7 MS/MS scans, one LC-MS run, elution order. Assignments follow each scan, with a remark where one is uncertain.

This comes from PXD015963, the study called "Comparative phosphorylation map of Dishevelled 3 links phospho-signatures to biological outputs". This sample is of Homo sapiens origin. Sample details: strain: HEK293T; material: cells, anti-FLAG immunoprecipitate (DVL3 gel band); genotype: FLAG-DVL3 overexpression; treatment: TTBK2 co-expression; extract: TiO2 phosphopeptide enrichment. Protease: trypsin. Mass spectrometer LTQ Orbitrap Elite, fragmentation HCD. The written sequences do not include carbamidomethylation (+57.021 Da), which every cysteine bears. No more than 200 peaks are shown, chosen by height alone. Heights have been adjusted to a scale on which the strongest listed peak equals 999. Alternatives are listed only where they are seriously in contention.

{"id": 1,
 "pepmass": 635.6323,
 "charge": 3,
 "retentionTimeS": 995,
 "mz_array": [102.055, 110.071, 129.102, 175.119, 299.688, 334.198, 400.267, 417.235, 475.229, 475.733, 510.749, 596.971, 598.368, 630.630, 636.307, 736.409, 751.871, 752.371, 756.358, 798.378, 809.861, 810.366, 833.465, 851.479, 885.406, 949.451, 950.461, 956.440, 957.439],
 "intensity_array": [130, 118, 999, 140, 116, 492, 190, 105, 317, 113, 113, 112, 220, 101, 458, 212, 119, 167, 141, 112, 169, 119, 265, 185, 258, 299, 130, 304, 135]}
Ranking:
1. SAKPNNSGEAPSS(+79.97)PTPKR	probable
2. SAKPNNSGEAPS(+79.97)SPTPKR	unlikely
Error: -2.0 ppm
Termini: one end was not made by the enzyme
Peaks accounted for under the best match: 334.20: y(6)-H3PO4++, 475.23: y(8)++, 956.44: b(10), 949.45: y(8), 885.41: b(9), 598.37: y(5), 400.27: y(3), 851.48: y(8)-H3PO4, 809.86: y(15)++, 756.36: b(8), 175.12: y(1), 957.44: b(10) isotope, 950.46: y(8) isotope, 102.06: immonium E, 810.37: y(15)++ isotope, 299.69: y(5)++, 475.73: y(8)++ isotope, 510.75: y(9)++

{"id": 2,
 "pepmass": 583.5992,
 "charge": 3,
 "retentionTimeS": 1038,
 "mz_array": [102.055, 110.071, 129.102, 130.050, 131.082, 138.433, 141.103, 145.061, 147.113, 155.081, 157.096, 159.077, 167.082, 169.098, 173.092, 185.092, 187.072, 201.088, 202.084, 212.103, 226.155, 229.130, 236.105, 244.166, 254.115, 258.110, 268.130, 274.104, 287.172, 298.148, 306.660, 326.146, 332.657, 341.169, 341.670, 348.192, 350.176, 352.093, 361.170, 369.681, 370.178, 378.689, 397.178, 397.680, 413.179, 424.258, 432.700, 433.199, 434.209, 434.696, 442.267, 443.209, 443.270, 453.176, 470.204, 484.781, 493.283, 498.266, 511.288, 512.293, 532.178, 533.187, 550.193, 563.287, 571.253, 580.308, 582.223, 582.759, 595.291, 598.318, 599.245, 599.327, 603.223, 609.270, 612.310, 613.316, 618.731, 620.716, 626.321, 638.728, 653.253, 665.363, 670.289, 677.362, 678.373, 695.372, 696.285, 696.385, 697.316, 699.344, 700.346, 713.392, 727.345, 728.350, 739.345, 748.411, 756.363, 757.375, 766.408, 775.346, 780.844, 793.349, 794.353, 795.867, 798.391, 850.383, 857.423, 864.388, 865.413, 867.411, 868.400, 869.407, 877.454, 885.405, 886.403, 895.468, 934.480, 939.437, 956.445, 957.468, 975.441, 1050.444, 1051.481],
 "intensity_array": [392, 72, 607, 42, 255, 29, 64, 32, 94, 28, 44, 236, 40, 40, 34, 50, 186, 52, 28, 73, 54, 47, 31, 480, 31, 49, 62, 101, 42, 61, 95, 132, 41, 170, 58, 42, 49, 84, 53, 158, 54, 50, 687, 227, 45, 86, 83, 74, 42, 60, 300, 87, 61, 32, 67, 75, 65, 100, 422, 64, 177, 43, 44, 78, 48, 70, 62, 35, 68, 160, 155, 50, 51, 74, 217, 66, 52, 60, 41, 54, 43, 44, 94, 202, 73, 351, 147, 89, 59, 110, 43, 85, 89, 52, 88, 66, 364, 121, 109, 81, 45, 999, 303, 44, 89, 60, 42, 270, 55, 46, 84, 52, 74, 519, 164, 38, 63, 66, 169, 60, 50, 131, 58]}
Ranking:
1. SAKPNNSGEAPSS(+79.97)PTPK	probable
2. SAKPNNSGEAPSSPT(+79.97)PK	unlikely
Error: -1.2 ppm
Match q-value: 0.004
Termini: one end was not made by the enzyme
Peaks accounted for under the best match: 793.35: y(7), 397.18: y(7)++, 129.10: y(1)-H2O, 885.41: b(9), 244.17: y(2), 511.29: y(5)-H3PO4, 102.06: immonium E, 756.36: b(8), 695.37: y(7)-H3PO4, 794.35: y(7) isotope, 442.27: y(4), 864.39: y(8), 131.08: a(2), 159.08: b(2), 397.68: y(7)++ isotope, 612.31: b(6), 187.07: int. GE, 341.17: b(7)-H2O++, 956.45: b(10), 886.40: b(9) isotope, 598.32: y(6)-H3PO4, 369.68: b(8)-H2O++, 599.25: int. PNNSGE, 326.15: int. PNN, 1050.44: y(10), 699.34: b(7), 766.41: y(8)-H3PO4, 274.10: int. SGE, 498.27: b(5), 306.66: b(6)++, 147.11: y(1), 739.35: b(8)-NH3, 443.21: b(9)++, 424.26: y(4)-H2O, 352.09: int. PSS(+79.97), 432.70: y(8)++, 775.35: y(7)-H2O, 609.27: y(5), 433.20: y(8)++ isotope, 212.10: int. PN, 595.29: b(6)-NH3, 470.20: int. PNNSG, 613.32: b(6) isotope, 141.10: int. AP-CO, 512.29: y(5)-H3PO4 isotope, 443.27: y(4) isotope, 298.15: b(6)-NH3++, 434.70: b(9)-NH3++, 341.67: b(7)-H2O++ isotope, 370.18: b(8)-NH3++, 226.16: y(2)-H2O, 201.09: int. EA, 599.33: y(6)-H3PO4 isotope, 378.69: b(8)++, 185.09: int. PS, 350.18: b(7)++, 258.11: int. GEA, 867.41: b(9)-H2O, 413.18: int. PNNS, 550.19: int. PSS(+79.97)PT, 157.10: int. PS-CO, 795.87: y(15)++, 700.35: b(7) isotope, 434.21: b(9)-H2O++, 348.19: y(7)-H3PO4++, 287.17: b(3), 167.08: int. PS-H2O, 169.10: int. AP, 895.47: y(9)-H3PO4, 173.09: int. EA-CO, 145.06: int. SG, 202.08: int. NS

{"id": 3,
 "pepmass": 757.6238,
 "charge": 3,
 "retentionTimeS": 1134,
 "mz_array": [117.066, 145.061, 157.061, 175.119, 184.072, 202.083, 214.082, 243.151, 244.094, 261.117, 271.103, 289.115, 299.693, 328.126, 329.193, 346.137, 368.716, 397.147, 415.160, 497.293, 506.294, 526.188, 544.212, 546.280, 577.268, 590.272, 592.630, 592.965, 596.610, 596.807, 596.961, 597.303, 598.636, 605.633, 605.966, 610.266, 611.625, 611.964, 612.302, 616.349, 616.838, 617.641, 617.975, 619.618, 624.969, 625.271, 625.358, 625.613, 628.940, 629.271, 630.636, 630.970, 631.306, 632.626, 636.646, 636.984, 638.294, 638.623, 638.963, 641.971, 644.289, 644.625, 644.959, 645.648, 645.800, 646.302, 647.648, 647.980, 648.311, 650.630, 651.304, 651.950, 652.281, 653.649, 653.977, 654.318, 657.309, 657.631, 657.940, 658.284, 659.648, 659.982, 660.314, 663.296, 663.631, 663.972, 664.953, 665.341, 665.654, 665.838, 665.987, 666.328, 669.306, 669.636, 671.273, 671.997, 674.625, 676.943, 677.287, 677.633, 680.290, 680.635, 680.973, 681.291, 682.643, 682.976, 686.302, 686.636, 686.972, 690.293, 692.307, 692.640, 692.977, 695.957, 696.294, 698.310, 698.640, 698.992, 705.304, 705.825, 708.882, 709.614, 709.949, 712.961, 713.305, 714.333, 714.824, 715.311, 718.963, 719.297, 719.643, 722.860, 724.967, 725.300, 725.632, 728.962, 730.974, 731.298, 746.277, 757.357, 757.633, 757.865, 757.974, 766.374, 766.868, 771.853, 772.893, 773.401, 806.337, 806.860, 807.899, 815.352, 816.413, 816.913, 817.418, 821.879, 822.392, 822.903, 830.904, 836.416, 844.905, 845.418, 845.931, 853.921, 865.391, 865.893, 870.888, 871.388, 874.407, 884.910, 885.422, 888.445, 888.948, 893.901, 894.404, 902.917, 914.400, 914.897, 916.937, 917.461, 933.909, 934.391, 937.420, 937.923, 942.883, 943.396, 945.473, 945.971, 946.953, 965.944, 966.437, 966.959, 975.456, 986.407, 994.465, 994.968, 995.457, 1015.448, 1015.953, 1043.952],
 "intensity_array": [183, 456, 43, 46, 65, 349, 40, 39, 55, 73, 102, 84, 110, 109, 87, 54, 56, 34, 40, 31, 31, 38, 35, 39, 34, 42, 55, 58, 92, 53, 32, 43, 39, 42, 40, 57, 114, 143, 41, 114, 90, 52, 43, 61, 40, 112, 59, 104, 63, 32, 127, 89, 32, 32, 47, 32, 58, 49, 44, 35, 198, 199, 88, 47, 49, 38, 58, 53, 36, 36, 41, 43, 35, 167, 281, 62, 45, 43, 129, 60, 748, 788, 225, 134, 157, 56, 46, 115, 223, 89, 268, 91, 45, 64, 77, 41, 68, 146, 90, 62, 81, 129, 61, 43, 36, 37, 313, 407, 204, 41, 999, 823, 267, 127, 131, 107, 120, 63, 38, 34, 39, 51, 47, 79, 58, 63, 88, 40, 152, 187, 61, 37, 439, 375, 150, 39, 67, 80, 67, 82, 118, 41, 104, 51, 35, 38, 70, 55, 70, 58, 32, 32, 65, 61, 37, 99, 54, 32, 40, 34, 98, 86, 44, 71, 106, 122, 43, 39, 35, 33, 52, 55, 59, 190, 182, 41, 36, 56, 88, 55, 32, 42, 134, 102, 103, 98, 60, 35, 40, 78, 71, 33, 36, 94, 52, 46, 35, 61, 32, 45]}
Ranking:
1. SGGSGSES(+79.97)DHTTRS(+79.97)S(+79.97)LRGPR	unlikely
2. SGGSGSES(+79.97)DHT(+79.97)TRSS(+79.97)LRGPR	unlikely
3. SGGSGSES(+79.97)DHTT(+79.97)RSS(+79.97)LRGPR	unlikely
4. SGGSGSES(+79.97)DHT(+79.97)TRS(+79.97)SLRGPR	unlikely
Peaks accounted for under the best match: 145.06: b(2), 724.97: precursor-H3PO4+++, 725.30: precursor-H3PO4+++ isotope, 202.08: b(3), 117.07: a(2), 725.63: precursor-H3PO4+++ 2nd isotope, 299.69: y(5)++, 328.13: b(5)-H2O, 942.88: y(16)-H3PO4++, 271.10: b(4)-H2O, 986.41: y(17)-H3PO4++, 329.19: y(3), 289.12: b(4), 261.12: a(4), 806.34: y(13)-H3PO4++, 184.07: b(3)-H2O, 346.14: b(5), 596.81: y(10)-H3PO4++, 175.12: y(1), 597.30: y(10)-H3PO4++ isotope, 415.16: b(6)-H2O, 243.15: y(4)++, 546.28: y(9)-H3PO4++

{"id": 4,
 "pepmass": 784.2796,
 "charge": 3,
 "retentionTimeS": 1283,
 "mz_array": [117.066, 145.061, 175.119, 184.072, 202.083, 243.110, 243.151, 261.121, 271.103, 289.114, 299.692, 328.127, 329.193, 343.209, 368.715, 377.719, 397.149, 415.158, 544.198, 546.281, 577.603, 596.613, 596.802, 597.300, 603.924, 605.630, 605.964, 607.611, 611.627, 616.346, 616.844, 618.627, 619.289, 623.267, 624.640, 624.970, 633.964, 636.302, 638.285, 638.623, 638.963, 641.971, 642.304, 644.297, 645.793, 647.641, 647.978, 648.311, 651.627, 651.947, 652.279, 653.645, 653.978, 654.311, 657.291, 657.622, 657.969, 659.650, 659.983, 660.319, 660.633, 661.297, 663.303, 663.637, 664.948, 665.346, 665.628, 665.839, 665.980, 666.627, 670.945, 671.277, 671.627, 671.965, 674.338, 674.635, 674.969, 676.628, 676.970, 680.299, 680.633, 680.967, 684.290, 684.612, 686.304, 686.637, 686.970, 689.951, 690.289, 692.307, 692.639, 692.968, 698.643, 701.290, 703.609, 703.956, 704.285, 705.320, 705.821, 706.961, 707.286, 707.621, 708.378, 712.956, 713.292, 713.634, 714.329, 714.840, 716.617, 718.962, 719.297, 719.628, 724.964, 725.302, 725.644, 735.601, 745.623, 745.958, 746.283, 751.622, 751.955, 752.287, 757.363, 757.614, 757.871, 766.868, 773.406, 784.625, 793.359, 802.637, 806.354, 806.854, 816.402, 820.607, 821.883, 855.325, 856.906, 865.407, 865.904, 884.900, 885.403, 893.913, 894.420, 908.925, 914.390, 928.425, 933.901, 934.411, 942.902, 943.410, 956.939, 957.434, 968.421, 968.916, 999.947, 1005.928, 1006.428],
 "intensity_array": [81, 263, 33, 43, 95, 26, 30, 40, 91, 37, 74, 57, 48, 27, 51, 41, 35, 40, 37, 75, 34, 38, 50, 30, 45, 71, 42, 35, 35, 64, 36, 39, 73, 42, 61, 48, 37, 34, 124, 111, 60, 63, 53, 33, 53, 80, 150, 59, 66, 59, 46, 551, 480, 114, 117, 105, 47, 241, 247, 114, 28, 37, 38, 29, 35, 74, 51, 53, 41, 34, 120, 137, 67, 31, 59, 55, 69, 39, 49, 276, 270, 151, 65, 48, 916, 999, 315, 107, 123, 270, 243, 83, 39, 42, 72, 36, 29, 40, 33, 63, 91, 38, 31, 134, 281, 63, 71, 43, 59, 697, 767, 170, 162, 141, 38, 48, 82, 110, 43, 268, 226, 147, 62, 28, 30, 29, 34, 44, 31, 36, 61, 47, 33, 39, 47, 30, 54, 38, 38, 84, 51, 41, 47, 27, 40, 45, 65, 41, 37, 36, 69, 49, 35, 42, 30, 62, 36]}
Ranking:
1. SGGS(+79.97)GSES(+79.97)DHTT(+79.97)RSS(+79.97)LRGPR	unlikely
2. SGGS(+79.97)GSES(+79.97)DHTT(+79.97)RS(+79.97)SLRGPR	unlikely
3. SGGSGS(+79.97)ES(+79.97)DHTT(+79.97)RSS(+79.97)LRGPR	unlikely
4. SGGS(+79.97)GSES(+79.97)DHTTRS(+79.97)S(+79.97)LRGPR	unlikely
Peaks accounted for under the best match: 751.62: precursor-H3PO4+++, 145.06: b(2), 751.96: precursor-H3PO4+++ isotope, 752.29: precursor-H3PO4+++ 2nd isotope, 202.08: b(3), 271.10: b(4)-H3PO4, 117.07: a(2), 546.28: y(9)-H3PO4++, 299.69: y(5)++, 714.33: y(11)++, 806.35: y(13)-H3PO4++, 328.13: b(5)-H3PO4, 645.79: y(10)++, 596.80: y(10)-H3PO4++, 329.19: y(3), 806.85: y(13)-H3PO4++ isotope, 184.07: b(3)-H2O, 377.72: y(7)-H3PO4++, 914.39: y(15)-H3PO4++, 415.16: b(6)-H3PO4, 705.32: y(11)-H2O++, 544.20: b(7)-H3PO4, 942.90: y(16)-H3PO4++, 943.41: y(16)-H3PO4++ isotope, 175.12: y(1), 705.82: y(11)-H2O++ isotope, 243.15: y(4)++, 855.33: y(13)++, 597.30: y(10)-H3PO4++ isotope

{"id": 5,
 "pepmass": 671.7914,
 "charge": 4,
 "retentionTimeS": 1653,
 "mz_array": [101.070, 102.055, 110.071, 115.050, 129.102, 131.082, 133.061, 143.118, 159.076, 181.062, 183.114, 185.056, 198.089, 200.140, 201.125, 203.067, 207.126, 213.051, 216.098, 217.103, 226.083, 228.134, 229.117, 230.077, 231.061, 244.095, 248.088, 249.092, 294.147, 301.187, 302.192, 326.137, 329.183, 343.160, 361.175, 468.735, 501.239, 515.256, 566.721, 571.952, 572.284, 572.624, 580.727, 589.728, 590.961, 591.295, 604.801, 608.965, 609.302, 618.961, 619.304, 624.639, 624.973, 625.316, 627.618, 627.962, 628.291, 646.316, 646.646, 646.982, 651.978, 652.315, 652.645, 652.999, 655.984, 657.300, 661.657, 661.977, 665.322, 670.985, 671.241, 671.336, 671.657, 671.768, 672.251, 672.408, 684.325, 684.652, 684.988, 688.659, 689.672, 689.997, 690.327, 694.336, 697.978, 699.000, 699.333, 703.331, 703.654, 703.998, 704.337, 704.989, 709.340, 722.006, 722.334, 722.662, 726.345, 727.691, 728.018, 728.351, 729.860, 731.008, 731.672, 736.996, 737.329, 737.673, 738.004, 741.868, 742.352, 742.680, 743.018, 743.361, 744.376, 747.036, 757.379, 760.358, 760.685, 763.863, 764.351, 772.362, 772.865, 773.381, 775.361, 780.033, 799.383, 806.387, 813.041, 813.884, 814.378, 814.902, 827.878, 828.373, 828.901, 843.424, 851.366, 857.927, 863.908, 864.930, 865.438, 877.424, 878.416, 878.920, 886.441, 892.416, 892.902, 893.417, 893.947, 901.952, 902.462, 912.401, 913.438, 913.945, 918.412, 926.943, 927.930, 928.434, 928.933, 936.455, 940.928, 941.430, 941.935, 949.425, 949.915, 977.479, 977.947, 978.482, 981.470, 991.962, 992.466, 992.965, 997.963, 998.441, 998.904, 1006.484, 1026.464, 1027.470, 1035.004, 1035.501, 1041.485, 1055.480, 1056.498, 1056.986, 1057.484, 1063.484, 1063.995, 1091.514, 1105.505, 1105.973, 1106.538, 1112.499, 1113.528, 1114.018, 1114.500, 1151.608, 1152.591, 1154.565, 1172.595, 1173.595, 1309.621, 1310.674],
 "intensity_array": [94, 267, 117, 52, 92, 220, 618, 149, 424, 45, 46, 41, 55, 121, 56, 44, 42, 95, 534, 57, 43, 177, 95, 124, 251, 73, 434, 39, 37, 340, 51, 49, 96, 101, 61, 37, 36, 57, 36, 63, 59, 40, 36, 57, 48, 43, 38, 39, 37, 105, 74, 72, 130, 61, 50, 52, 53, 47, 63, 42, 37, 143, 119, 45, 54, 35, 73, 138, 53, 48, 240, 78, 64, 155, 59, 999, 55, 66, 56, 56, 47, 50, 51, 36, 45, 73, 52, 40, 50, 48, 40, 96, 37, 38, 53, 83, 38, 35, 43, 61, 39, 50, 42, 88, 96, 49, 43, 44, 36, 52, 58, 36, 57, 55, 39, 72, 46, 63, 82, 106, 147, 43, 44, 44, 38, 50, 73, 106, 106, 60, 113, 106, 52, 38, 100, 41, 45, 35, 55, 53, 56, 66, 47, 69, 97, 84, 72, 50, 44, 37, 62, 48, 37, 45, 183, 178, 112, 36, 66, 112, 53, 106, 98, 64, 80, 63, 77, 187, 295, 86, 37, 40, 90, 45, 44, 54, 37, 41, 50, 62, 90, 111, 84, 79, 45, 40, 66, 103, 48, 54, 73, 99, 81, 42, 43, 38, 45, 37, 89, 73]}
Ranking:
1. TGGIGDSRPPSFHPHAGGGS(+79.97)QENLDN	probable
Error: -1.8 ppm
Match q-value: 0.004
Termini: one end was not made by the enzyme
Peaks accounted for: 133.06: y(1), 216.10: b(3), 248.09: y(2), 159.08: b(2), 301.19: a(4), 992.47: b(21)-H3PO4++ isotope, 102.06: immonium E, 231.06: y(2)-NH3, 131.08: a(2), 991.96: b(21)-H3PO4++, 927.93: b(20)-H3PO4++, 928.43: b(20)-H3PO4++ isotope, 228.13: int. NL, 772.87: b(15)++ isotope, 230.08: y(2)-H2O, 200.14: int. NL-CO, 110.07: immonium H, 827.88: b(17)-NH3++, 928.93: b(20)-H3PO4++ 2nd isotope, 772.36: b(15)++, 828.37: b(17)-NH3++ isotope, 343.16: y(3)-H2O, 851.37: b(25)+++, 329.18: b(4), 229.12: int. LD, 101.07: immonium Q, 1056.50: b(22)-H3PO4++, 1309.62: b(13), 992.97: b(21)-H3PO4++ 2nd isotope, 893.42: b(19)++, 813.04: b(24)+++, 1113.53: b(23)-H3PO4++, 244.10: int. EN, 763.86: b(15)-NH3++, 361.18: y(3), 217.10: b(3) isotope, 515.26: b(15)+++, 744.38: b(8), 201.13: int. LD-CO, 198.09: b(3)-H2O, 865.44: b(18)++ isotope, 115.05: y(1)-H2O, 302.19: a(4) isotope, 646.32: b(13)-H2O++, 203.07: int. DS, 226.08: int. EN-H2O, 185.06: int. DS-H2O, 703.33: int. PSFHPH, 249.09: y(2) isotope, 726.35: b(8)-H2O, 1154.57: b(12)-H2O, 799.38: b(16)-NH3++, 501.24: b(6), 864.93: b(18)++

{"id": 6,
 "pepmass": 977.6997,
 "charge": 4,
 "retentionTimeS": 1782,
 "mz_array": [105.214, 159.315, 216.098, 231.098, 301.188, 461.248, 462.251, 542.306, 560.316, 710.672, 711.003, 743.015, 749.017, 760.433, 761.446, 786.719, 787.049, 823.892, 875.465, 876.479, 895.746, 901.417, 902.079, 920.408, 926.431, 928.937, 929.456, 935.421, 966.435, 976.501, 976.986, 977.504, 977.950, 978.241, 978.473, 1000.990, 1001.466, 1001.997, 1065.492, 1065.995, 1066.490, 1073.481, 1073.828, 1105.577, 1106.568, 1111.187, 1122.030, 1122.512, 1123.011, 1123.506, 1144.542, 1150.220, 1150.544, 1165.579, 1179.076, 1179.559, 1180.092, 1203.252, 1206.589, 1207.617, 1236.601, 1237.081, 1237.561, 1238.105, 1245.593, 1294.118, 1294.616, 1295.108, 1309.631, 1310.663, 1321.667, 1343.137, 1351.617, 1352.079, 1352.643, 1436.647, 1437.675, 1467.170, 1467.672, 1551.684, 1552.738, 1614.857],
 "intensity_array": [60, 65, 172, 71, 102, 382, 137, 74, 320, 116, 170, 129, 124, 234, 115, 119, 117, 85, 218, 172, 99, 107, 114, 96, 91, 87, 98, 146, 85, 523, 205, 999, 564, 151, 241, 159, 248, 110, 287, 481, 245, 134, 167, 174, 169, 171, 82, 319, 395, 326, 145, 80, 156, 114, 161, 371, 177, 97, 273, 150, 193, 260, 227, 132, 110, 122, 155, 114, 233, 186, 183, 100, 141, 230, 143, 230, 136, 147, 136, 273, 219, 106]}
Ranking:
1. TGGIGDSRPPSFHPHAGGGSQENLDN(+0.98)DTETDSLVSAQR	likely
2. TGGIGDSRPPSFHPHAGGGSQENLDNDTETDSLVSAQR via the M+1 peak	unlikely
Peaks accounted for under the best match: 1066.00: b(22)++ isotope, 1123.01: b(23)++ isotope, 461.25: y(4), 1123.51: b(23)++ 2nd isotope, 560.32: y(5), 1122.51: b(23)++, 1065.49: b(22)++, 1206.59: y(11), 1551.68: y(14), 1066.49: b(22)++ 2nd isotope, 760.43: y(7), 1309.63: b(13), 1436.65: y(13), 875.47: y(8), 216.10: b(3), 711.00: b(22)+++ isotope, 1179.08: b(24)++, 1351.62: b(27)++, 462.25: y(4) isotope, 710.67: b(22)+++, 901.42: b(27)+++, 823.89: y(15)-H2O++, 542.31: y(5)-H2O

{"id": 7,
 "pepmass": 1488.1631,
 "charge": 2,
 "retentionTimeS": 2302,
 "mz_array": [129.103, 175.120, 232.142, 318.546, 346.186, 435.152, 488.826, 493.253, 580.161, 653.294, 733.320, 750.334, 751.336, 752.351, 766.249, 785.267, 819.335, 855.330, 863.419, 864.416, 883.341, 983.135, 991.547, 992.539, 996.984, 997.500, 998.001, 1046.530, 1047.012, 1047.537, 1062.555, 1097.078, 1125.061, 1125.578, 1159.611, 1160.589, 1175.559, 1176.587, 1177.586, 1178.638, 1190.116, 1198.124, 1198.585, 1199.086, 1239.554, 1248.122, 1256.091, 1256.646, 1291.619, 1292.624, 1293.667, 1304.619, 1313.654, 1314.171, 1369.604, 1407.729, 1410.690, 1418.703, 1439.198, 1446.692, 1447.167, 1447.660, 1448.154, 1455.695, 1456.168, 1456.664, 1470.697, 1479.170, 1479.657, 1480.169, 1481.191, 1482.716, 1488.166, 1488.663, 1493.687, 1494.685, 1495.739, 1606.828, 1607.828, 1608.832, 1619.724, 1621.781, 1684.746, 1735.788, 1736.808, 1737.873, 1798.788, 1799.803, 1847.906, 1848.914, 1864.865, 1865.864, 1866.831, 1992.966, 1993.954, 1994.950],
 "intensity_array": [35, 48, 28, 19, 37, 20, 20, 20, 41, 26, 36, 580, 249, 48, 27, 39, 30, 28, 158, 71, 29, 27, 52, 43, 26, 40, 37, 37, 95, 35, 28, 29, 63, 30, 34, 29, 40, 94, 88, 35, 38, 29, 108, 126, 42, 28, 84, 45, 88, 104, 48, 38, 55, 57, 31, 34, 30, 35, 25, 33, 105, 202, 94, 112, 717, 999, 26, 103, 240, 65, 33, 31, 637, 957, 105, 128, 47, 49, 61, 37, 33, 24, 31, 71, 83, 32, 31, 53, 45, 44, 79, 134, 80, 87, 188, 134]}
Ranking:
1. SM(+15.99)DDDFGVVKEEISDDNAKLPCFNGR via the M+1 peak	confident
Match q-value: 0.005
Peaks accounted for: 750.33: y(6), 751.34: y(6) isotope, 1993.95: y(17) isotope, 863.42: y(7), 1994.95: y(17) 2nd isotope, 1865.86: y(16) isotope, 1494.69: y(13) isotope, 1493.69: y(13), 1292.62: y(11) isotope, 1479.17: precursor-NH3++, 1176.59: y(10), 1291.62: y(11), 1177.59: y(10) isotope, 1992.97: y(17), 1864.87: y(16), 864.42: y(7) isotope, 1735.79: y(15), 175.12: y(1), 580.16: b(5), 1304.62: y(23)-NH3++, 346.19: y(3), 1046.53: y(18)++, 733.32: y(6)-NH3, 1619.72: b(15)-CH4SO, 232.14: y(2), 1062.56: y(9), 766.25: b(7)-H2O, 996.98: y(17)++, 653.29: y(5), 493.25: y(4), 435.15: int. DDFG